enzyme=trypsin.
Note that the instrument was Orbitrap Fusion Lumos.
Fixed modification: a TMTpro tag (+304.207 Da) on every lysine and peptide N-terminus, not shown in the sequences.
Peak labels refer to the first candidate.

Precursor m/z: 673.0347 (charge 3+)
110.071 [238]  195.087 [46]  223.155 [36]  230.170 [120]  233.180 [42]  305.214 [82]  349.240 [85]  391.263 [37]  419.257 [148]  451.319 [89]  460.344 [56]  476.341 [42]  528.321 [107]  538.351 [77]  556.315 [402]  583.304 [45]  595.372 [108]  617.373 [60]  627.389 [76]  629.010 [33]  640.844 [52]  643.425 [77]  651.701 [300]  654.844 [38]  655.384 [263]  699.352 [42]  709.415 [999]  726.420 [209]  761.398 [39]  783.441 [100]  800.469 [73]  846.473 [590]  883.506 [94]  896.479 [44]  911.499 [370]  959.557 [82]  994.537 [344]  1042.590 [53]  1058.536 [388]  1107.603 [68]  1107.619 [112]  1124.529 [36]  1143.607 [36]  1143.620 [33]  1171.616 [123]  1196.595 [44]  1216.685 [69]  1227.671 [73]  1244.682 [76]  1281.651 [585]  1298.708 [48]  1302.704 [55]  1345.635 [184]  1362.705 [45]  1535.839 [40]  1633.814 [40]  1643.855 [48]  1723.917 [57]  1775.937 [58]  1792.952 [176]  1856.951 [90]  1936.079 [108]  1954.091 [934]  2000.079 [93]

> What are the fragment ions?
y1 = 451.319 | y2 = 538.351 | y3 = 595.372 | y5 = 709.415 | y6 = 846.473 | y7 = 959.557 | y11 = 1362.705 | b1 = 419.257 | b2 = 556.315 | b3 = 655.384 | b4 = 726.420 | b5 = 783.441 | b6 = 911.499 | b7 = 1058.536 | b8 = 1171.616 | b9 2+ = 654.844 | y8-CH4SO = 1042.590 | y10-CH4SO = 1227.671 | y11-CH4SO = 1298.708 | b7-CH4SO = 994.537 | b8-CH4SO = 1107.619 | b9-CH4SO = 1244.682 | a1 = 391.263 | a2 = 528.321 | a3 = 627.389 | a6 = 883.506 | a8 = 1143.620 | parent-CH4SO 3+ = 651.701 | HG internal = 195.087 | H immonium = 110.071 | whole tag = 305.214

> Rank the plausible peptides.
NHVAGQM(+15.99)LHGGGSK
Match confidence: 0.99